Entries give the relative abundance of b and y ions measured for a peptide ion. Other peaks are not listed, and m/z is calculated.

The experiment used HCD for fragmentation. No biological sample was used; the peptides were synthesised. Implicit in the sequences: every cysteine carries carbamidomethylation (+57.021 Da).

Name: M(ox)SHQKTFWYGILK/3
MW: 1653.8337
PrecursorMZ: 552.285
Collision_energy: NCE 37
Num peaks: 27
147.1128 100 y1
187.1441 2 y3²⁺
235.0747 12 b2
260.1969 73 y2
297.1865 2 y5²⁺
314.6472 2 b5²⁺
365.1711 4 b6²⁺
372.1336 14 b3
373.2809 10 y3
430.3024 57 y4
438.7053 3 b7²⁺
500.1922 21 b4
531.7449 5 b8²⁺
578.3317 2 y9²⁺
593.3657 74 y5
613.2766 4 b9²⁺
628.2872 21 b5
641.7873 13 b10²⁺
710.8904 5 y11²⁺
729.3348 5 b6
754.4064 2 y12²⁺
779.4450 44 y6
876.4033 7 b7
926.5134 16 y7
1027.5612 8 y8
1155.6561 2 y9
1282.5674 4 b10

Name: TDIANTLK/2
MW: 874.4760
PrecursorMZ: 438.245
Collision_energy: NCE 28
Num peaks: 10
147.1128 14 y1
217.0819 59 b2
260.1969 6 y2
330.1660 8 b3
330.2080 6 y6²⁺
361.2445 6 y3
475.2875 14 y4
546.3246 87 y5
659.4086 100 y6
774.4356 35 y7

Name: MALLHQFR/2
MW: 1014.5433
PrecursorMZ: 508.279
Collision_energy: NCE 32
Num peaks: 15
175.1190 27 y1
203.0849 60 b2
294.1561 40 y4²⁺
316.1689 47 b3
322.1874 12 y2
350.6981 20 y5²⁺
407.2401 26 y6²⁺
442.7587 33 y7²⁺
450.2459 31 y3
566.3119 4 b5
587.3049 100 y4
694.3705 2 b6
700.3889 60 y5
813.4730 41 y6
884.5101 28 y7

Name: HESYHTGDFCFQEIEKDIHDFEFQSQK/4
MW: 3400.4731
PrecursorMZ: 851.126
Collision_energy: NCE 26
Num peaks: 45
147.1128 23 y1
267.1088 71 b2
275.1714 6 y2
327.6352 21 b5²⁺
362.2034 20 y3
378.1590 21 b6²⁺
406.6697 11 b7²⁺
464.1832 47 b8²⁺
490.2620 9 y4
517.2042 12 b4
537.7174 22 b9²⁺
583.2673 47 y9²⁺
617.7327 35 b10²⁺
637.3304 17 y5
639.8093 100 y10²⁺
654.2631 15 b5
674.3252 10 y16³⁺
691.2670 20 b11²⁺
697.3228 9 y11²⁺
708.6303 9 b17³⁺
723.3480 9 y17³⁺
755.2962 36 b12²⁺
755.3107 36 b6
761.3702 23 y12²⁺
766.3730 20 y6
792.0113 18 b19³⁺
825.7144 13 y19³⁺
825.8915 18 y13²⁺
830.3536 38 b20³⁺
876.3596 9 b14²⁺
882.4336 23 y14²⁺
913.4414 35 y7
916.7464 10 y22³⁺
922.3906 11 b22³⁺
927.3591 11 b8
946.9549 24 y15²⁺
962.4327 19 y23³⁺
1010.9842 20 y16²⁺
1028.4684 40 y8
1045.7979 16 y25³⁺
1062.4418 59 b17²⁺
1084.5184 26 y17²⁺
1088.8120 11 y26³⁺
1164.5337 12 y18²⁺
1165.5272 26 y9

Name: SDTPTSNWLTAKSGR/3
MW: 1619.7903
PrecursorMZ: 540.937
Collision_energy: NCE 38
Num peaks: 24
175.1190 13 y1
203.0663 57 b2
224.1373 3 y4²⁺
232.1404 5 y2
259.6559 3 y5²⁺
304.1139 9 b3
310.1797 9 y6²⁺
319.1725 28 y3
366.7218 5 y7²⁺
401.1667 1 b4
447.2674 25 y4
459.7614 9 y8²⁺
516.7829 9 y9²⁺
518.3045 40 y5
560.2989 20 y10²⁺
610.8228 26 y11²⁺
619.3522 100 y6
659.3491 21 y12²⁺
709.8730 2 y13²⁺
732.4363 55 y7
918.5156 22 y8
1032.5585 10 y9
1119.5906 18 y10
1220.6382 8 y11

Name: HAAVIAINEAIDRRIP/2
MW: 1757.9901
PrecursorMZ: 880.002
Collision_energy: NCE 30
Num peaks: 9
116.0706 12 y1
209.1033 38 b2
280.1404 22 b3
379.2088 40 b4
541.3569 100 y4
563.3300 20 b6
765.9286 42 b14²⁺
822.4706 28 b15²⁺
1218.6477 53 b12

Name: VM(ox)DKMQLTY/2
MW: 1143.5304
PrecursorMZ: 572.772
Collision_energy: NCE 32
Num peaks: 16
182.0812 100 y1
247.1111 24 b2
283.1288 98 y2
362.1380 13 b3
375.1697 13 b6²⁺
396.2129 3 y3
431.7117 12 b7²⁺
482.2355 15 b8²⁺
490.2330 11 b4
621.2735 15 b5
749.3320 47 b6
783.4069 6 y6
862.4161 34 b7
898.4339 16 y7
963.4638 10 b8
1045.4692 9 y8

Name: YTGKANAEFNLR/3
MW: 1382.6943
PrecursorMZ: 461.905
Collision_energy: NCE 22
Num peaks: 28
175.1190 1 y1
265.1183 18 b2
275.1608 4 y4²⁺
288.2030 2 y2
318.1610 1 b6²⁺
339.6821 3 y5²⁺
353.6796 2 b7²⁺
375.2007 1 y6²⁺
402.2459 10 y3
418.2009 6 b8²⁺
432.2221 1 y7²⁺
450.2347 4 b4
467.7407 1 y8²⁺
491.7351 1 b9²⁺
521.2719 1 b5
531.7881 3 y9²⁺
548.7565 1 b10²⁺
549.3143 32 y4
560.2989 100 y10²⁺
610.8228 89 y11²⁺
635.3148 2 b6
678.3569 8 y5
706.3519 4 b7
749.3940 3 y6
835.3945 3 b8
863.4370 3 y7
934.4741 4 y8
982.4629 1 b9

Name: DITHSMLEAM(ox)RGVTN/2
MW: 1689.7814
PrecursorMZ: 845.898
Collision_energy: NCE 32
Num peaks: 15
133.0608 48 y1
229.1183 81 b2
234.1084 23 y2
467.2249 95 b4
554.2569 100 b5
679.8132 22 b12²⁺
681.3187 67 y12²⁺
685.2974 45 b6
729.3474 27 b13²⁺
764.3719 43 y7
893.4146 52 y8
927.4241 30 b8
1006.4986 54 y9
1137.5391 60 y10
1224.5712 83 y11

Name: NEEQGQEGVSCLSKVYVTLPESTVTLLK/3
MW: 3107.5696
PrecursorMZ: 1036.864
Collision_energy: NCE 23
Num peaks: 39
147.1128 3 y1
244.0928 13 b2
260.1969 2 y2
373.1354 10 b3
474.3286 3 y4
494.2897 7 y9²⁺
501.1940 6 b4
550.8317 3 y10²⁺
558.2155 3 b5
686.2740 3 b6
761.4767 2 y7
773.8438 2 b14²⁺
815.3166 5 b7
823.3779 11 b15²⁺
846.0031 3 y15²⁺
889.5191 3 y16²⁺
890.5193 2 y8
904.9096 4 b16²⁺
971.4065 7 b9
987.5721 100 y9
1004.9677 5 b18²⁺
1058.4385 2 b10
1061.5096 4 b19²⁺
1069.5925 6 y19²⁺
1100.6561 9 y10
1119.1267 2 y20²⁺
1147.6375 6 y21²⁺
1174.5574 2 b21²⁺
1201.7039 25 y11
1212.1587 6 y22²⁺
1276.1880 2 y23²⁺
1300.7722 14 y12
1304.6987 18 y24²⁺
1331.5532 3 b12
1368.7280 7 y25²⁺
1418.5852 2 b13
1433.2494 4 y26²⁺
1463.8356 13 y13
1562.9039 2 y14

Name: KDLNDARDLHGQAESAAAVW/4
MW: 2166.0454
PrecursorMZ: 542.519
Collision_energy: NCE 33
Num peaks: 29
205.0972 100 y1
244.1292 2 b2
304.1656 12 y2
357.2133 1 b3
455.2286 4 b12³⁺
464.7278 1 b8²⁺
478.9077 5 b13³⁺
521.2698 1 b9²⁺
521.9219 19 b14³⁺
550.9326 38 b15³⁺
574.6116 16 b16³⁺
586.2831 9 b5
589.7993 4 b10²⁺
598.2906 8 b17³⁺
604.2871 2 y17³⁺
618.3100 3 b11²⁺
621.9697 2 b18³⁺
657.3203 1 b6
682.3393 10 b12²⁺
717.8578 9 b13²⁺
782.3792 14 b14²⁺
825.8951 17 b15²⁺
861.4137 36 b16²⁺
896.9323 43 b17²⁺
928.4483 2 b8
932.4472 24 y9
932.4508 24 b18²⁺
1041.5323 1 b9
1178.5913 2 b10

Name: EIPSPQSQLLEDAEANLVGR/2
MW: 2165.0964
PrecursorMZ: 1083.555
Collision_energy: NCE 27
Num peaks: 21
175.1190 20 y1
232.1404 61 y2
331.2088 40 y3
427.2187 26 b4
444.2929 22 y4
558.3358 26 y5
629.3729 46 y6
652.3301 39 b6
758.4155 23 y7
829.4526 56 y8
867.4207 42 b8
870.4498 73 y16²⁺
944.4796 80 y9
980.5048 50 b9
1073.5222 100 y10
1093.5887 33 b10
1186.6062 73 y11
1299.6903 83 y12
1427.7489 31 y13
1514.7809 69 y14
1739.8922 86 y16

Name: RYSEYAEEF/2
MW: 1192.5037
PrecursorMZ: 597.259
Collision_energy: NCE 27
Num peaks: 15
166.0863 57 y1
295.1288 8 y2
320.1717 1 b2
350.1585 2 b5²⁺
385.6770 6 b6²⁺
407.2037 1 b3
424.1714 2 y3
450.1983 4 b7²⁺
495.2086 1 y4
514.7196 1 b8²⁺
536.2463 15 b4
699.3097 35 b5
770.3468 56 b6
899.3893 100 b7
1028.4320 68 b8

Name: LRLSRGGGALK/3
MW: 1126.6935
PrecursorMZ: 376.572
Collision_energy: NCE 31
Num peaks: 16
147.1128 37 y1
260.1969 4 y2
270.1924 5 b2
313.7085 6 b5²⁺
342.2192 1 b6²⁺
370.7299 1 b7²⁺
388.2554 1 y4
399.2407 30 b8²⁺
429.7614 3 y9²⁺
434.7592 100 b9²⁺
445.2769 1 y5
470.3085 2 b4
491.3012 23 b10²⁺
502.2984 3 y6
797.4741 4 b8
868.5112 8 b9